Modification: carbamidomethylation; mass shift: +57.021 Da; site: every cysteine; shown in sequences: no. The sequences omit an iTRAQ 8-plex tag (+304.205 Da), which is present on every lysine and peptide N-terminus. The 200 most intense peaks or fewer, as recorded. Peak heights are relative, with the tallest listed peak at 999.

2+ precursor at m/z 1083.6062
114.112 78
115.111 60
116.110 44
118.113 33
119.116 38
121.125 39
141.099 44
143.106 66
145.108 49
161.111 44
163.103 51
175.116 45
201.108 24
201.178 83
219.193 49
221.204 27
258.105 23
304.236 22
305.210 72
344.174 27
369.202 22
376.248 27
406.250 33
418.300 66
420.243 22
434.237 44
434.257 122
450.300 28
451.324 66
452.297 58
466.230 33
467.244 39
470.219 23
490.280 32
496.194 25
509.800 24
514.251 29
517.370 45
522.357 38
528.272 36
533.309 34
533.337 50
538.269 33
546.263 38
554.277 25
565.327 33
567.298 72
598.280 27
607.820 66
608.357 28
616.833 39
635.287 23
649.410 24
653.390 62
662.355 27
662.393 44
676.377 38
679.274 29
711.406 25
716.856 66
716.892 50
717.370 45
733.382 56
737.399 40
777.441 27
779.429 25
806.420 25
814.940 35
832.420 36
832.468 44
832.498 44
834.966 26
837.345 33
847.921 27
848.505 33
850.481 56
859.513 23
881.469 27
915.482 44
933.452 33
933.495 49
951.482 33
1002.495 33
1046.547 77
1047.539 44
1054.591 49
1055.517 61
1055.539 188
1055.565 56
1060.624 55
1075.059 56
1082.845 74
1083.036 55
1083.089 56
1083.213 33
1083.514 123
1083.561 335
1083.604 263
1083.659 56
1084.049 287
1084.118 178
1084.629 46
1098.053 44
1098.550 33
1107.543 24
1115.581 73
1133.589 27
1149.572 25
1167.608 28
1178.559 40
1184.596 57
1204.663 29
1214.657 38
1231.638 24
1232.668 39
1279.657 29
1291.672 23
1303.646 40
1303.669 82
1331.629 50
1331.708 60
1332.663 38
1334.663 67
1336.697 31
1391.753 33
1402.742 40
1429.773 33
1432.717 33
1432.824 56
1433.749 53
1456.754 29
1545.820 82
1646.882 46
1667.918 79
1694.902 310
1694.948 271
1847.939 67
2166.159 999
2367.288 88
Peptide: EVEAVCNPIITAVYQR (90%)
Modified residues: only the fixed ones; Monoisotopic mass: 2165.1457 Da; Intensity explained: 12%; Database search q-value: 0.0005; Precursor neutral mass: 2165.198 Da
Assigned peaks: 175.12 y1 | 466.23 y3 | 737.40 y6 | 850.48 y7 | 1060.62 y9 | 1334.66 y11 | 1433.75 y12 | 717.37 y12 2+ | 434.26 b1 | 662.36 b3 | 832.47 b5 | 1429.77 b10 | 1075.06 precursor-NH3 2+ | 305.21 whole tag | 114.11 reporter ion | 115.11 reporter ion | 116.11 reporter ion | 118.11 reporter ion | 119.12 reporter ion

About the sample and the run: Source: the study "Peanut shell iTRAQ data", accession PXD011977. This sample is of Arachis hypogaea origin. Experimental condition: run type: fraction series; material: shell; extract: high-pH reversed-phase peptide fraction; itraq channels: mixed treatment conditions. Proteolysis was carried out with trypsin. The data come from TripleTOF 5600.